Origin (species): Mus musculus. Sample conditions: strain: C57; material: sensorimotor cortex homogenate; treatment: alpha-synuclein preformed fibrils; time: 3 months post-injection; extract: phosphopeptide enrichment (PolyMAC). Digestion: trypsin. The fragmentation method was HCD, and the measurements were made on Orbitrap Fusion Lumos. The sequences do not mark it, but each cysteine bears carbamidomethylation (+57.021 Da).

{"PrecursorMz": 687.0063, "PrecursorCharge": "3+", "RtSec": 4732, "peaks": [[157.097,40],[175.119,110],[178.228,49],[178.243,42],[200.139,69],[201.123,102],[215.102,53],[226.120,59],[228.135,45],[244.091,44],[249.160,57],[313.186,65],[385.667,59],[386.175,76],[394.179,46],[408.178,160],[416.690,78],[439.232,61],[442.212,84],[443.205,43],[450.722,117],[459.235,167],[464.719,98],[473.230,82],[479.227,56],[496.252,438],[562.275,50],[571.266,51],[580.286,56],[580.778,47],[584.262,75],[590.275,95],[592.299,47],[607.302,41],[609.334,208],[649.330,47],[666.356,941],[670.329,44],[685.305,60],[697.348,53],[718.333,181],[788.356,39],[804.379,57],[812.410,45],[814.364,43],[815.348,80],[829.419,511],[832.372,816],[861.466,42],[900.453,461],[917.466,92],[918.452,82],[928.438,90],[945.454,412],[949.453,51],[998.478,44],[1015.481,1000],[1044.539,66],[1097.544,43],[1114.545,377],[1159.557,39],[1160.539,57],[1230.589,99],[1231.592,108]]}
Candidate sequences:
  FTHGFQNIVDAYGIGTYR	almost certain
Mass error: +0.6 ppm; Share of listed intensity explained: 83%; Cleavages seen: 14 of 17; Source protein: V-type proton ATPase 116 kDa subunit a 1 (Atp6v0a1, Q9Z1G4); Location: 377-394
Fragment ions: y1 (175.12), y3 (439.23), y4 (496.25), y5 (609.33), y6 (666.36), y7 (829.42), y8 (900.45), y9 (1015.48), y10 (1114.55), b3 (386.18), b4 (443.21), b5 (590.28), b6 (718.33), b7 (832.37), b7^2 (416.69), b8 (945.45), b8^2 (473.23), b9 (1044.54), b10 (1159.56), b10^2 (580.29), b11 (1230.59), y4-NH3 (479.23), y5-NH3 (592.30), y6-NH3 (649.33), y8-NH3^2 (442.21), y9-NH3 (998.48), y10-NH3 (1097.54), b7-H2O (814.36), b7-NH3 (815.35), b7-NH3^2 (408.18), b8-NH3 (928.44), b8-NH3^2 (464.72), b10-H2O^2 (571.27), a5 (562.28), a7 (804.38), a8 (917.47), int. NI-CO (200.14), int. VD (215.10), int. NI (228.14), b11+i (1231.59)